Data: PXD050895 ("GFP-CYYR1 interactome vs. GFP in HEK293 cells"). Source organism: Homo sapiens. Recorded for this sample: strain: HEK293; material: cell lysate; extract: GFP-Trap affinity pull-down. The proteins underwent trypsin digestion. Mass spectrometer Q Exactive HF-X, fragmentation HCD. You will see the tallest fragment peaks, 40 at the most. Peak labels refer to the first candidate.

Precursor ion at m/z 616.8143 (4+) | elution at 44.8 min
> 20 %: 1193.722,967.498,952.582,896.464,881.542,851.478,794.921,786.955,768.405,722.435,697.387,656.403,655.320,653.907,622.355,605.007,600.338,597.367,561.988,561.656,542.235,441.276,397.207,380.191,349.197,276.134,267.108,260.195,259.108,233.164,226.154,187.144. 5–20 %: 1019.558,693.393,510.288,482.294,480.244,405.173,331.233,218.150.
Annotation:
m/z 218.15: y2 +AK
m/z 600.34: y6
m/z 697.39: y7 +P
m/z 349.20: y7²⁺
m/z 233.16: a2
Top hit: FIESAHTELAKDDAAPAPPVADAK
Match confidence: possible, 60%
Also possible: none close
Observed mass: 2463.228 Da
Probably co-isolated: FQEHIIQAPKPVEAIK, 3+, precursor 616.68. Ions: y2 260.20, b2 276.13, y3 331.23, b4 542.24, b5 655.32, y6 656.40, b6 768.41, y8 881.54, b7 896.46, y9 952.58, b8 967.50, y11 1193.72